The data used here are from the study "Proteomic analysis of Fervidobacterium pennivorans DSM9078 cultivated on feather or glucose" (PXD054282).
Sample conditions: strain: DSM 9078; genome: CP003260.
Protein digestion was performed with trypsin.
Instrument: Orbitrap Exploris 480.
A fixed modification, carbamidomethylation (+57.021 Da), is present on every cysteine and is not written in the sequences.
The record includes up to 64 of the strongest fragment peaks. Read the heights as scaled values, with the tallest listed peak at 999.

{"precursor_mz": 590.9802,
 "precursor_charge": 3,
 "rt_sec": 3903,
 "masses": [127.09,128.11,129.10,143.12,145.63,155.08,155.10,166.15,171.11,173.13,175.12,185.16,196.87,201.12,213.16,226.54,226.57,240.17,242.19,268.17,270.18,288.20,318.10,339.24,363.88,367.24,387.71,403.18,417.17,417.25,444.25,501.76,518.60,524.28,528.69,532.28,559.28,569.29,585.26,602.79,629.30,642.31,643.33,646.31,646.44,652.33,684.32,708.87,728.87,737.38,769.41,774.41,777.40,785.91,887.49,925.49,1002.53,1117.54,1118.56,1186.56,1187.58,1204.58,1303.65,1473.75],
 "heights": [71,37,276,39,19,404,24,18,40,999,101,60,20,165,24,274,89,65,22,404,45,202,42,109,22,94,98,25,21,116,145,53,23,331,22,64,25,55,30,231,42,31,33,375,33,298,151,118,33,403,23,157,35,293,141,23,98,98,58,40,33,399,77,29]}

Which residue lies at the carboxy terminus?
The residue is arginine (R).

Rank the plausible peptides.
* SIPGLVSDDLKNDELR (prob. 0.99)

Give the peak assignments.
PG-28 internal = 127.09, GL-28 internal = 143.12, PG internal = 155.08, GL internal = 171.11, a2 = 173.13, y1 = 175.12, LV-28 internal = 185.16, b2 = 201.12, LV internal = 213.16, LK internal = 242.19, IPG internal = 268.17, a3 = 270.18, y2 = 288.20, y6^2 = 387.71, y3 = 417.25, y7^2 = 444.25, y8^2 = 501.76, y14^3 = 524.28, y4 = 532.28, y9^2 = 559.28, PGLVSD internal = 569.29, y10^2 = 602.79, y5-17 = 629.30, y5 = 646.31, y11^2 = 652.33, y12^2 = 708.87, y13-17^2 = 728.87, y13^2 = 737.38, b8 = 769.41, y6 = 774.41, y14^2 = 785.91, y7 = 887.49, y8 = 1002.53, y9 = 1117.54, y10 = 1204.58, y11 = 1303.65, y13 = 1473.75